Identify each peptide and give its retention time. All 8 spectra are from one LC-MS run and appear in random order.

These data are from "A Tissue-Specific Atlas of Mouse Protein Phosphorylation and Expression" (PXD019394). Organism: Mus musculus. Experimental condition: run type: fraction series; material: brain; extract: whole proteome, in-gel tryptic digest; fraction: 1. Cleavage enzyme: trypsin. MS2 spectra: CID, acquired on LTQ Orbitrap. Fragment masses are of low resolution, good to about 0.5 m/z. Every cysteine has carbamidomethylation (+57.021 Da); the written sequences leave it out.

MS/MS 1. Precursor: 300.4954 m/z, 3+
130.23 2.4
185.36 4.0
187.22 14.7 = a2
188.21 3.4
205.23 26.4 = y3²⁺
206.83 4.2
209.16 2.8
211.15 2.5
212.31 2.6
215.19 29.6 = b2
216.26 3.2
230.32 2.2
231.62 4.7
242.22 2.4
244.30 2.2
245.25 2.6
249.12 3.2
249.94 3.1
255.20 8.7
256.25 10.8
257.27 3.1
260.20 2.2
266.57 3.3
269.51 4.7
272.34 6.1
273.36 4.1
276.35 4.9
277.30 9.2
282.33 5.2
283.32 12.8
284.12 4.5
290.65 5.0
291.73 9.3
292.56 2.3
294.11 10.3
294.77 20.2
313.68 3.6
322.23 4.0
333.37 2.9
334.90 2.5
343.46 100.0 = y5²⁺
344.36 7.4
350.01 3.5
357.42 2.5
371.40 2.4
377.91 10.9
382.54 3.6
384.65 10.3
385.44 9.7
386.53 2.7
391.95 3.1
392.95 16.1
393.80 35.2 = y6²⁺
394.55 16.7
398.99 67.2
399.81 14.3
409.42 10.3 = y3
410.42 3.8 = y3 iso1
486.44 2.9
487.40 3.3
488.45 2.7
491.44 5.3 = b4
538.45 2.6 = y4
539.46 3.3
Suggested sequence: LTFEPHR
Estimated confidence: 85%
Eluted at 31.0 min

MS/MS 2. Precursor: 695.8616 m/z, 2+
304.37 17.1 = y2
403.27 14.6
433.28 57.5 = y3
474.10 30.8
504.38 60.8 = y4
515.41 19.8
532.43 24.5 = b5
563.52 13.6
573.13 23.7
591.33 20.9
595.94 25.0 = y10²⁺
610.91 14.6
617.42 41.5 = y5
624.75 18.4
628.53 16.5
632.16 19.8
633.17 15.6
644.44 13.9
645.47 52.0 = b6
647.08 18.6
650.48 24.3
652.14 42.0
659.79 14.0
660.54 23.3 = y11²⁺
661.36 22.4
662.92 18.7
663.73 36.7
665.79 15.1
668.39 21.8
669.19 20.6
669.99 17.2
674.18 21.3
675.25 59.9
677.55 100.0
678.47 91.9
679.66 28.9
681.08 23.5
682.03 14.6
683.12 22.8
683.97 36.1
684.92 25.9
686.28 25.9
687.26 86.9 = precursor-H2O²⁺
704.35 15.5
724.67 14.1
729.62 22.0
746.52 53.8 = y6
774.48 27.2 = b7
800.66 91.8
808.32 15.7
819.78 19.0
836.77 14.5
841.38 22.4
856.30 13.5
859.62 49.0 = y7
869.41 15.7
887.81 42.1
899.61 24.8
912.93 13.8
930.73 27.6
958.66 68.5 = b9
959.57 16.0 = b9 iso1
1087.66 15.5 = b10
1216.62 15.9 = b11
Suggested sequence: AEFLALEIAEER
Estimated confidence: 99%
Eluted at 69.8 min

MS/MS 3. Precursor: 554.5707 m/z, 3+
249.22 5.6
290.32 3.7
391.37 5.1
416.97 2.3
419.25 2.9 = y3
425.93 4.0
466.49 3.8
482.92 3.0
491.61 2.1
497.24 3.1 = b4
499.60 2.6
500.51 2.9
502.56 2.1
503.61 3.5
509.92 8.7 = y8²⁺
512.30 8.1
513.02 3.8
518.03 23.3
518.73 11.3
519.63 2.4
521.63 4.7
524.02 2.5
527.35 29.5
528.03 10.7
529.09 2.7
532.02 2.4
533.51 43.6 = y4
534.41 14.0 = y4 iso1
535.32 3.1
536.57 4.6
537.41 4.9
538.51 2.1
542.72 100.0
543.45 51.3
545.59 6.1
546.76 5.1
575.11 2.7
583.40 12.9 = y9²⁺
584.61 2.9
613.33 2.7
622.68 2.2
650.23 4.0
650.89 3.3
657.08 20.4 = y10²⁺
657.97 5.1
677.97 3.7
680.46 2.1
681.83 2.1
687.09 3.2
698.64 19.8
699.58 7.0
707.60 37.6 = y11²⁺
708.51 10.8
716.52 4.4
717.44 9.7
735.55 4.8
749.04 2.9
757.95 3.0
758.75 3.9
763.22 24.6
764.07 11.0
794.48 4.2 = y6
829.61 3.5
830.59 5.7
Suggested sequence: M[+15.9949]TTFFSHNFNEDR
Estimated confidence: 99%
Eluted at 47.1 min

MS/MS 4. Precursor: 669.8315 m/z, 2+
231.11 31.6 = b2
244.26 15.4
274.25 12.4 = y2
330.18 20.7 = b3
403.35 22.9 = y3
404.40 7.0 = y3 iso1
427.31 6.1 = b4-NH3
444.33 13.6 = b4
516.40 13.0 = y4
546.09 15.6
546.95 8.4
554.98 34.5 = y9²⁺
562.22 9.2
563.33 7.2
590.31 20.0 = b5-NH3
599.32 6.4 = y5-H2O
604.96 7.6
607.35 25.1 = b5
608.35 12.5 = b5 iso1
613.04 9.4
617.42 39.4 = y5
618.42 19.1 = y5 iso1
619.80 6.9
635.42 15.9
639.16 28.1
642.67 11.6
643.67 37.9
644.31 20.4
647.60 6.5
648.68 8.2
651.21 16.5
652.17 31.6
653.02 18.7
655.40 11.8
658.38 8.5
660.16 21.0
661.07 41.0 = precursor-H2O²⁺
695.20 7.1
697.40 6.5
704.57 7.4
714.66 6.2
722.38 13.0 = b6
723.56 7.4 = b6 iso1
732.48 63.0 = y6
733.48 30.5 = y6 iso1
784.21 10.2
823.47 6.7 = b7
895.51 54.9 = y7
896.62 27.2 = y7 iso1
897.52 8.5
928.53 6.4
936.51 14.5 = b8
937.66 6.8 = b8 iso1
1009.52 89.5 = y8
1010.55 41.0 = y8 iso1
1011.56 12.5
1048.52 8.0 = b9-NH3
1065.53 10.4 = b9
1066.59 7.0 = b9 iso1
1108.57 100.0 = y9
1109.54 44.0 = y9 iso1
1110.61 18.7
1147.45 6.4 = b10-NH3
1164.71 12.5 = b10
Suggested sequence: TEVNYDTLEVR
Estimated confidence: 99%
Eluted at 47.1 min

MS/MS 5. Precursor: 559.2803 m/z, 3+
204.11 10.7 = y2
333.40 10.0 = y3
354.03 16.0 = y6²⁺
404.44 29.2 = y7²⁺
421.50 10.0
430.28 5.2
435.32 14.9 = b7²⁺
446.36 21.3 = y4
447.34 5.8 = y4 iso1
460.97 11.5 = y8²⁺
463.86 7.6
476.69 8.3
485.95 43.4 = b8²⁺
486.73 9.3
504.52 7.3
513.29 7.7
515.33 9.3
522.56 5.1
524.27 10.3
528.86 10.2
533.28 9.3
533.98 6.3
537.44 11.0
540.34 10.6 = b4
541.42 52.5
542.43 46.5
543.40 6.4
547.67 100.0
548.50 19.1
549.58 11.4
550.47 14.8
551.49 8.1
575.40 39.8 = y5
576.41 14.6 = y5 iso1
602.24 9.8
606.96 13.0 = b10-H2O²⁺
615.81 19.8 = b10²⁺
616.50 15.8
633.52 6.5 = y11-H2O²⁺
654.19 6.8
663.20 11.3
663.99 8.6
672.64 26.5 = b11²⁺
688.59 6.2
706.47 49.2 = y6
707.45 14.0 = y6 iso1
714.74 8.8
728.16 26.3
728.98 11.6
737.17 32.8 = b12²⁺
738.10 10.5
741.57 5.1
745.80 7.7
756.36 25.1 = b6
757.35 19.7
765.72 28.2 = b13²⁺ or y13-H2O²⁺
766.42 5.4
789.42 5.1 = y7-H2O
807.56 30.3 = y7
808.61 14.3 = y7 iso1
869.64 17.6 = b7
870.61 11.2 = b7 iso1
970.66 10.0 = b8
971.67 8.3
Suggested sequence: KTYFSELTMELEGK
Estimated confidence: 99%
Eluted at 67.6 min

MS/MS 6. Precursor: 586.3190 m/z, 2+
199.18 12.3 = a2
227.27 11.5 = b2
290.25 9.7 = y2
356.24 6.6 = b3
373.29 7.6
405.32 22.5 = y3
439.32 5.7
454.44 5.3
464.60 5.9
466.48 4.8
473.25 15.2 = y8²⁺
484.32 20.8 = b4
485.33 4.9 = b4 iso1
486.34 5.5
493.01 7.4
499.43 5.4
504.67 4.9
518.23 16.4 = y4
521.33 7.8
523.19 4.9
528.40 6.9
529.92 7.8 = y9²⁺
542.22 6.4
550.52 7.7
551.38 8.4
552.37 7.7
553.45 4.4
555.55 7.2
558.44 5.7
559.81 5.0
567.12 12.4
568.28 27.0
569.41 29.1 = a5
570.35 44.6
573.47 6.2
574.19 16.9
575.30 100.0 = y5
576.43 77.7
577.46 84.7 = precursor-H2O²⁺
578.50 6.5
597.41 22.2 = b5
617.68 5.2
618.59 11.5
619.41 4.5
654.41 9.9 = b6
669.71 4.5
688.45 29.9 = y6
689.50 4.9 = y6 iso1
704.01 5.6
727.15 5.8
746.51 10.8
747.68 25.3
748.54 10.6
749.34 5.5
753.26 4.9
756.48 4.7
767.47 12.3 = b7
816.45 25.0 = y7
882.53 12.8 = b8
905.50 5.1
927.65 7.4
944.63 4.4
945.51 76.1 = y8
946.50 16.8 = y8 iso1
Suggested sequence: LIEQLGLDDR
Estimated confidence: 99%
Eluted at 50.1 min

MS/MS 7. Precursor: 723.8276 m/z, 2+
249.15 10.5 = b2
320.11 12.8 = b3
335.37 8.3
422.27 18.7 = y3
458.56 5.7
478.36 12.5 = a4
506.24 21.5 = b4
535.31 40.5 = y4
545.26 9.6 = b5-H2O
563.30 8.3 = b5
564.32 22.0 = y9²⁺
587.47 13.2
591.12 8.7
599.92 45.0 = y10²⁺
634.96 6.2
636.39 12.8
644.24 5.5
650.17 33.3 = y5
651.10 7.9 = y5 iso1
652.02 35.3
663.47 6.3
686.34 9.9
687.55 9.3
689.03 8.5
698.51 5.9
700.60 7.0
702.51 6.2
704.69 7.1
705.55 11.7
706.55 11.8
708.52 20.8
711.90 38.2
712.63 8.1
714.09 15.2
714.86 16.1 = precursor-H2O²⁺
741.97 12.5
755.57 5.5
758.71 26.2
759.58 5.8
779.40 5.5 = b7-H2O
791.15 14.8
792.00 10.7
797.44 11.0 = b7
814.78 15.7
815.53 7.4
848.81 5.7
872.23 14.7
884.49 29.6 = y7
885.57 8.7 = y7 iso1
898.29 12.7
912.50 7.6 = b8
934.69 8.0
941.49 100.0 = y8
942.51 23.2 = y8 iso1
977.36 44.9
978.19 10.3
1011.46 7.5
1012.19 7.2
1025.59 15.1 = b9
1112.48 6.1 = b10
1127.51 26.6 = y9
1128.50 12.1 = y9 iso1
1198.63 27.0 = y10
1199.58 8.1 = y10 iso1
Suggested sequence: TFAWGYADLSCR
Estimated confidence: 99%
Eluted at 62.4 min

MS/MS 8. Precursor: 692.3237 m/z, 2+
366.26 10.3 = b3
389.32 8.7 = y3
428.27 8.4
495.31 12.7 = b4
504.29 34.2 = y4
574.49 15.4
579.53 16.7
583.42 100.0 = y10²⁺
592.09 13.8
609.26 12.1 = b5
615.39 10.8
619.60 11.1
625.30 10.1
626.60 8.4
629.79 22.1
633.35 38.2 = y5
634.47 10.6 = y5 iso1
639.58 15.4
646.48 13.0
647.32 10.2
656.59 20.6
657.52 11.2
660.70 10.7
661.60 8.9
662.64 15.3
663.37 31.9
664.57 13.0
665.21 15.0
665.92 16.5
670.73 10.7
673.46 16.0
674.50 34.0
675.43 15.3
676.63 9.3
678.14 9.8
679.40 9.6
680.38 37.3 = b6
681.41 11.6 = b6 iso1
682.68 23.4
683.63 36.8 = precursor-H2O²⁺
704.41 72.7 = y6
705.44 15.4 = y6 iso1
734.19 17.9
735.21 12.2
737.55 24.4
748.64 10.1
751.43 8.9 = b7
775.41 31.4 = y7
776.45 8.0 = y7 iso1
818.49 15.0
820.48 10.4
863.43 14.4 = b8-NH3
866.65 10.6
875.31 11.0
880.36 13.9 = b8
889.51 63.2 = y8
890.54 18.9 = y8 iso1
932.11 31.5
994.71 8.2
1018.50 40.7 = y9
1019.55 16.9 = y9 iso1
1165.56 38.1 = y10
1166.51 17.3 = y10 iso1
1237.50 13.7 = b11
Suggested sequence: AFFENAAEDLEK
Estimated confidence: 99%
Eluted at 58.3 min